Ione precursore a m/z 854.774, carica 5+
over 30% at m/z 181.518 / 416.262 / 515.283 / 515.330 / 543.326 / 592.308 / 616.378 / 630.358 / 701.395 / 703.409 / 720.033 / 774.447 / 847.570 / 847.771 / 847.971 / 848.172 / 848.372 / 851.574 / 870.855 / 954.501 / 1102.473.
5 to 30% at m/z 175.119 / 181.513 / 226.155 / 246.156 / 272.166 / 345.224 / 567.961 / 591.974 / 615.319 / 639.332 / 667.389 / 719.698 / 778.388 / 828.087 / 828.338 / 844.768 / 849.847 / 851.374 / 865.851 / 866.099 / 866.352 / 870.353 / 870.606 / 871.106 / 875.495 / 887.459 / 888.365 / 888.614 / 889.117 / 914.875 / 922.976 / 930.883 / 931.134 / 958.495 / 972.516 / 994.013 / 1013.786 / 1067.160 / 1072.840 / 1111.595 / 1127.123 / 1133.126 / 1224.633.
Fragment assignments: y1 175.119 | y2 246.156 | y3 345.224 | y4 416.262 | b5 515.283 | y5 515.330 | y6 616.378 | y7 703.409 | y8 774.447 | precursor-NH3⁵⁺ 851.374 | precursor-NH3⁵⁺ 13C 851.574 | y9 875.495 | b10 1102.473
Best hit: KVTADPMDEDM[Oxidation]PSPPARHEPM[Oxidation]DHDMSDNESTASTVAVAR [0.30] / KVTADPMDEDMPSPPARHEPM[Oxidation]DHDM[Oxidation]SDNESTASTVAVAR [0.25] / KVTADPMDEDM[Oxidation]PSPPARHEPMDHDM[Oxidation]SDNESTASTVAVAR [0.25]
Observed mass: 4268.834 Da

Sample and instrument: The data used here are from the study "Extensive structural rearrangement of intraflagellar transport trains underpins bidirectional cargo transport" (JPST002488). The sample comes from Chlamydomonas reinhardtii. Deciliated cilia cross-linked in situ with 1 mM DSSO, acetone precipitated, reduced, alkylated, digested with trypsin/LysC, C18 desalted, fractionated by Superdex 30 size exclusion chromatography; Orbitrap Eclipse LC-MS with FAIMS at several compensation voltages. Recorded for this sample: strain: CC-4422 (dhc1b-3, mt+); genotype: dhc1b-3 temperature-sensitive dynein-2 heavy chain mutant; material: cilia; treatment: 34 °C for 10 hours, in situ DSSO cross-linking; medium: Tris-acetate-phosphate (TAP); extract: DSSO cross-linked peptides, size exclusion chromatography fraction; fraction: SEC B2. Proteins were subjected to digestion with trypsin. Acquisition instrument: Orbitrap Eclipse.